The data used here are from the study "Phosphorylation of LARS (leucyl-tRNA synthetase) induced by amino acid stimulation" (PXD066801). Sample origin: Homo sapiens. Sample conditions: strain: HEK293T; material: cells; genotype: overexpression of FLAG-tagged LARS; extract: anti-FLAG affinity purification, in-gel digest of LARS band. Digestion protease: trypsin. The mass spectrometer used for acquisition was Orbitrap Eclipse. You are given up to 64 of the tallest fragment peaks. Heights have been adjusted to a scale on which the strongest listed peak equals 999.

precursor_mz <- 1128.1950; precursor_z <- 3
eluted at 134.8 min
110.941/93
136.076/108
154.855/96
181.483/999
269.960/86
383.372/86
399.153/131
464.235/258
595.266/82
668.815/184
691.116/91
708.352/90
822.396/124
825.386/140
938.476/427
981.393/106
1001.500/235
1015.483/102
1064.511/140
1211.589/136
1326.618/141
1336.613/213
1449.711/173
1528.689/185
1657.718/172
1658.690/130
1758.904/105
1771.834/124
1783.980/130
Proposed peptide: TADGMVHLLPGDELYLEDSDFLENLMSTEK, highly likely
Calculated mass: 3381.5632 Da
Explained intensity: 53%
Cleavages seen: 13 of 29
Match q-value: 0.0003
Protein match: Acyl-coenzyme A diphosphatase NUDT19 (NUDT19, A8MXV4)
Protein positions: 298-327
Taxon: Homo sapiens
Residues the ladder does not order: T1-L8, P10-E13, Y15-L16, D18-S19, L22-E23, S27-K30
Fragment ions: 136.08 imm(Y), 464.24 y4, 595.27 y5, 668.82 b13^2+, 708.35 y6, 822.40 y7, 825.39 b8, 938.48 b9, 1015.48 y17-NH3^2+, 1064.51 y9, 1211.59 y10, 1326.62 y11, 1336.61 b13, 1449.71 b14, 1528.69 y13, 1657.72 y14